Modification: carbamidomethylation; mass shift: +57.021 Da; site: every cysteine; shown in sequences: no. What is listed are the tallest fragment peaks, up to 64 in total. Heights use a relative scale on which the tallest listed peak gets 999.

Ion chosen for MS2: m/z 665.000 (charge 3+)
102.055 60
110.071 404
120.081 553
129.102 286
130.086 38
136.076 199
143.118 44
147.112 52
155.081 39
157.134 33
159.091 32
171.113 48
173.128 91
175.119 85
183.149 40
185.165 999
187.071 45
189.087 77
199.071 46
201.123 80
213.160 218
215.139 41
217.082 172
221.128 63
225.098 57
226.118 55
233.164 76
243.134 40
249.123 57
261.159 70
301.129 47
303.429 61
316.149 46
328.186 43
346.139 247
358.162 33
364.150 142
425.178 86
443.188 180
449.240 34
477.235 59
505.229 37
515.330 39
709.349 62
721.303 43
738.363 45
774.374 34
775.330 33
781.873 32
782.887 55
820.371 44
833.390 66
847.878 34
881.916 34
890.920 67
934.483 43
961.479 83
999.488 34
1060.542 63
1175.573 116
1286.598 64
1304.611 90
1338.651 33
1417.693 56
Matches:
- LVDTFLEDVKNLYHSEA (confidence 99%)
Modified residues: none | Chemical formula: C90H137N21O30 | Matched intensity: 76% | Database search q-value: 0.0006 | Peptide ends: one end was not made by the enzyme | Order taken from the database: L1-V2, K10-Y13, H14-A17
Fragment assignments: [(185.17, "a2"), (120.08, "immonium F"), (110.07, "immonium H"), (346.14, "DTF-H2O internal"), (213.16, "b2"), (136.08, "immonium Y"), (443.19, "y4"), (217.08, "DT internal"), (364.15, "DTF internal"), (1175.57, "y10"), (1304.61, "y11"), (425.18, "y4-H2O"), (961.48, "y8"), (189.09, "DT-CO internal"), (233.16, "FL-CO internal"), (261.16, "FL internal"), (890.92, "y15++"), (1286.60, "y11-H2O"), (1060.54, "y9"), (221.13, "TF-CO internal"), (709.35, "y12++"), (102.06, "immonium E"), (477.24, "DTFL internal"), (249.12, "TF internal"), (225.10, "HS internal"), (1417.69, "y12"), (782.89, "y13++"), (301.13, "YH internal"), (199.07, "DT-H2O internal"), (316.15, "VDT internal"), (328.19, "b3"), (215.14, "LE-CO internal"), (243.13, "LE internal"), (505.23, "FLED internal"), (881.92, "y15-H2O++"), (774.37, "y13-NH3++"), (358.16, "LED internal")]

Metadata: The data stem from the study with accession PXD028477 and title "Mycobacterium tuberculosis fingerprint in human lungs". The study covers Homo sapiens and Mycobacterium tuberculosis H37Rv. The digestion used trypsin. What were the spectra measured on? Q Exactive HF-X.